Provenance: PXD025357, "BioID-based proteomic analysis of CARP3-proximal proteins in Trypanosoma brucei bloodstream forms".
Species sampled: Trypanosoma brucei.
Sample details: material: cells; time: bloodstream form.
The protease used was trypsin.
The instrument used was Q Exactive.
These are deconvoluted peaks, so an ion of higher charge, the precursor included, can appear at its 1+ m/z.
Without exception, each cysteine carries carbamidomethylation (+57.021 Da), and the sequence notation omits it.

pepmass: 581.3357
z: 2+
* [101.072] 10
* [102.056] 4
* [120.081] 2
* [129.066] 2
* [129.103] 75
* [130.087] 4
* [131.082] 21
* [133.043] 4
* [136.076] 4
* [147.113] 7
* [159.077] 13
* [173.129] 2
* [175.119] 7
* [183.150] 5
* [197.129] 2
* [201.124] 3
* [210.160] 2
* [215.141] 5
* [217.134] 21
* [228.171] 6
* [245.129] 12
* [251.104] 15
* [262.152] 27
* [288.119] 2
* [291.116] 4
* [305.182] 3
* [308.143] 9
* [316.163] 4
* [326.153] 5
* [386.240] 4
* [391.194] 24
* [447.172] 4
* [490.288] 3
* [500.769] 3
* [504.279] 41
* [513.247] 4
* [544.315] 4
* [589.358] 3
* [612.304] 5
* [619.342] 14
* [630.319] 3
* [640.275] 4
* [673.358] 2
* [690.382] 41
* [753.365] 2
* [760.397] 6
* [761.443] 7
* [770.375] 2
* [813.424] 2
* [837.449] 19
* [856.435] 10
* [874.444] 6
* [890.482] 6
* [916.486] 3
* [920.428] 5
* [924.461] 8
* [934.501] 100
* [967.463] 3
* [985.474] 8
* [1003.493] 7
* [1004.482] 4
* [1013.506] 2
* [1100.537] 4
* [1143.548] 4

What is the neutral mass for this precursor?
In daltons, 1160.657, from (m/z − 1.00728) × 2.

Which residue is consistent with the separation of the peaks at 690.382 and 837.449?
The difference is 147.067, which corresponds to phenylalanine (F), residue mass 147.068.

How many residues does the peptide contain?
12 amino acid residues.

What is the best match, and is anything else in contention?
KVPFAGGTVSAK, probability 99%

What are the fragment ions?
934.501 -> y10+, 129.103 -> y1-H2O+, 690.382 -> y8+, 837.449 -> y9+, 619.342 -> y7+, 147.113 -> y1+, 228.171 -> b2+, 544.315 -> y6-H2O+, 130.087 -> y1-NH3+, 386.240 -> y4-H2O+, 201.124 -> y2-NH3+, 305.182 -> y3+, 916.486 -> y10-H2O+, 210.160 -> b2-H2O+, 673.358 -> y8-NH3+, 120.081 -> immonium F

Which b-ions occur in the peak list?
b2.

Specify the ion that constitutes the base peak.
m/z 934.501, ion y10+, the last 10 residues (PFAGGTVSAK), charge 1+.

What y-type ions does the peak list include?
y1, y3, y7, y8, y9 and y10.